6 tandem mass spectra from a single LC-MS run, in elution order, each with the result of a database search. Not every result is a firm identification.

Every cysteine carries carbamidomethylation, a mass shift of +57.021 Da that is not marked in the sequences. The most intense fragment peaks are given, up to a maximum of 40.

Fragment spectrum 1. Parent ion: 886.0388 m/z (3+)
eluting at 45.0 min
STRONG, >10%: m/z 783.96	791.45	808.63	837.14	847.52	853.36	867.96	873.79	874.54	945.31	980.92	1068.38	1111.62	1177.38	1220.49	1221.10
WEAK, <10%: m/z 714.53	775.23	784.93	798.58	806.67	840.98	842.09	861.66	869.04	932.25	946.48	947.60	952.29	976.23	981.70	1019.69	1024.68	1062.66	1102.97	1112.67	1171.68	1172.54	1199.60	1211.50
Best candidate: TNSMSSSGLGS[+79.9663]PNRSS[+79.9663]PSIICMPK at M+1
ID confidence: 0.65
Runners-up: TNSMSSSGLGS[+79.9663]PNRS[+79.9663]SPSIICMPK at M+1 - 0.15; another sequence or form - 0.20
The fragments leave the site open.
Annotation under the best match: y13^2 (783.96); precursor-98^3 (853.36); y8 (945.31); y8 isotope (946.48); y17^2 (980.92); y18^2 (1024.68); y20-98^2 (1062.66); y19^2 (1068.38); y20^2 (1111.62); y22-98^2 (1171.68); y21^2 (1177.38); y10 (1199.60); y22^2 (1220.49)

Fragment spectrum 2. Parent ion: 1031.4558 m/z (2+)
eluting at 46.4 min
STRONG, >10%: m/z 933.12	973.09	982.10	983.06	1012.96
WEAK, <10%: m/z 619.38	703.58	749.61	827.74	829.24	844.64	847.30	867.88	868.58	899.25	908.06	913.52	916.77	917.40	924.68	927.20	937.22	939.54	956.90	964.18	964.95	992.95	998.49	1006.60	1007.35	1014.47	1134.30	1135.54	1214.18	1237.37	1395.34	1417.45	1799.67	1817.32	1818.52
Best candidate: LDNVSHT[+79.9663]PSS[+79.9663]YIETLPK at M+1
ID confidence: 0.20
Runners-up: LDNVSHT[+79.9663]PS[+79.9663]SYIETLPK at M+1 - 0.15; LDNVSHT[+79.9663]PSSY[+79.9663]IETLPK at M+1 - 0.10; LDNVSHT[+79.9663]PSSYIET[+79.9663]LPK at M+1 - 0.05; another sequence or form - 0.50
The fragments leave the site open.
Annotation under the best match: b7-18 (829.24); b7 (847.30); y15-98^2 (867.88); precursor-98^2 (982.10); b9-17 (1014.47); b15-18 (1799.67)

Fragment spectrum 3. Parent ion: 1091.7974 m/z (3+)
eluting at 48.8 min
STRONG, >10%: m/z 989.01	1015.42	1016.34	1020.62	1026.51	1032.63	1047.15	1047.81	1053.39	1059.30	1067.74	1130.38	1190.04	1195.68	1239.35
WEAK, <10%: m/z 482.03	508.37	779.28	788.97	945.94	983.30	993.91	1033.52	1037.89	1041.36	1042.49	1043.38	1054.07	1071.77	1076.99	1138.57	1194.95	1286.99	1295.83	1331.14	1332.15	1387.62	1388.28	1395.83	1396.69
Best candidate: EVGDVIALSDISPSGAADHS[+79.9663]QEPS[+79.9663]PVGS[+79.9663]RR
ID confidence: 0.55
Runners-up: EVGDVIALSDISPS[+79.9663]GAADHSQEPS[+79.9663]PVGS[+79.9663]RR - 0.10; another sequence or form - 0.35
The fragments leave the site open.
Annotation under the best match: y8^2 (508.37); y12^2 (788.97); y16^2 (945.94); y28-98^3 (983.30); y18-98^2 (989.01); y8 (1015.42); y19-98^2 (1032.63); y18^2 (1037.89); precursor-98^3 (1059.30); b22^2 (1130.38); y22-98^2 (1190.04); y21^2 (1195.68); y22^2 (1239.35); y23^2 (1295.83); y24^2 (1331.14); y25^2 (1387.62)

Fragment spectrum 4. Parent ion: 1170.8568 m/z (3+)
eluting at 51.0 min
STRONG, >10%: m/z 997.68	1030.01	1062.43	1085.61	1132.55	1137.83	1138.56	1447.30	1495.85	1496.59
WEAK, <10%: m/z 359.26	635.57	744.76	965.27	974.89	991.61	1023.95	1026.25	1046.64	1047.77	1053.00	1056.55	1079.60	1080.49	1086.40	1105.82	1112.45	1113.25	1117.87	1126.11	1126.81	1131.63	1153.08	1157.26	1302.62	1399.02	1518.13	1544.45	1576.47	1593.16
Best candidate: ASS[+79.9663]PPPPPPSS[+79.9663]PSSGASSSSLSMPVSLGWRDPSR at M+1
ID confidence: 0.45
Runners-up: AS[+79.9663]SPPPPPPSS[+79.9663]PSSGASSSSLSMPVSLGWRDPSR at M+1 - 0.15; ASS[+79.9663]PPPPPPS[+79.9663]SPSSGASSSSLSMPVSLGWRDPSR at M+1 - 0.10; another sequence or form - 0.30
The fragments leave the site open.
Annotation under the best match: y3 (359.26); y11^2 (635.57); y18^2 (974.89); y29^3 (997.68); y30^3 or y20-18^2 (1030.01); b22-18^2 (1046.64); y31^3 (1062.43); y32-98^3 (1085.61); y22^2 (1126.11); precursor-98^3 (1137.83); y27^2 (1399.02); y28^2 (1447.30); y29^2 (1495.85)

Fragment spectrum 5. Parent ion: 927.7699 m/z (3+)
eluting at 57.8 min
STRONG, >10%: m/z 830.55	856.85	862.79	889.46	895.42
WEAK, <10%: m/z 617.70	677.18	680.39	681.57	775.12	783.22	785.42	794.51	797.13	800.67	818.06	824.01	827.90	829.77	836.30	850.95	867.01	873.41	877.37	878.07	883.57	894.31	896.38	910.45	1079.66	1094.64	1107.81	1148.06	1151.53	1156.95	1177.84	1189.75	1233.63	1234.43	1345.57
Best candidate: S[+79.9663]QSSS[+79.9663]QFRS[+79.9663]QGKPIELTPLPLLK
ID confidence: 0.10
Runners-up: SQS[+79.9663]SS[+79.9663]QFRS[+79.9663]QGKPIELTPLPLLK - 0.10; SQS[+79.9663]S[+79.9663]SQFRS[+79.9663]QGKPIELTPLPLLK - 0.10; S[+79.9663]QSS[+79.9663]SQFRS[+79.9663]QGKPIELTPLPLLK - 0.10; another sequence or form - 0.60
The fragments leave the site open.
Annotation under the best match: y6 (680.39); b14-98^2 (830.55); precursor-98^3 (895.42); y11 (1233.63)

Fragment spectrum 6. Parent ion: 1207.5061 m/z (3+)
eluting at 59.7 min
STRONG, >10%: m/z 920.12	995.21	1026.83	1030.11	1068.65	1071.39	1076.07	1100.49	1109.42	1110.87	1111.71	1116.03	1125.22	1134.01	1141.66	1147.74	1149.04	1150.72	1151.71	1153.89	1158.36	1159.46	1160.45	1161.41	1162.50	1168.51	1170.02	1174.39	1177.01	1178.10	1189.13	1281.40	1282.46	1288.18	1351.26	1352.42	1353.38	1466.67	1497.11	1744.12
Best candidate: EGMGYGDRTST[+79.9663]FCGT[+79.9663]PEFLAPEVLTDTSYTR at M+2
ID confidence: 0.15
Runners-up: EGMGYGDRTS[+79.9663]TFCGT[+79.9663]PEFLAPEVLTDTSYTR at M+2 - 0.10; EGMGY[+79.9663]GDRTS[+79.9663]TFCGTPEFLAPEVLTDTSYTR at M+2 - 0.10; EGMGYGDRT[+79.9663]S[+79.9663]TFCGTPEFLAPEVLTDTSYTR at M+2 - 0.05; another sequence or form - 0.60
The fragments leave the site open.
Annotation under the best match: y16^2 (920.12); y18-18^2 (1030.11); b19^2 (1134.01); b20-18^2 (1160.45); precursor-98^3 (1174.39); y11 (1281.40); y12 (1352.42); y12 isotope (1353.38)

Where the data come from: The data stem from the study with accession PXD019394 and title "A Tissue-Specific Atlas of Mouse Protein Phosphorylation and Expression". In terms of species, the sample is from Mus musculus. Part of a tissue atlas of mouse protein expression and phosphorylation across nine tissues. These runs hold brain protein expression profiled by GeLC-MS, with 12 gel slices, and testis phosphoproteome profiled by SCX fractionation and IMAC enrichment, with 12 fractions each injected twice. Conditions of this sample: run type: fraction series; material: testis; extract: phosphopeptides, SCX-IMAC enrichment; fraction: 4. Proteolytic enzyme: trypsin. Spectra were acquired by CID fragmentation; the instrument was LTQ Orbitrap. Low-resolution MS/MS; allow 0.5 m/z on fragment masses.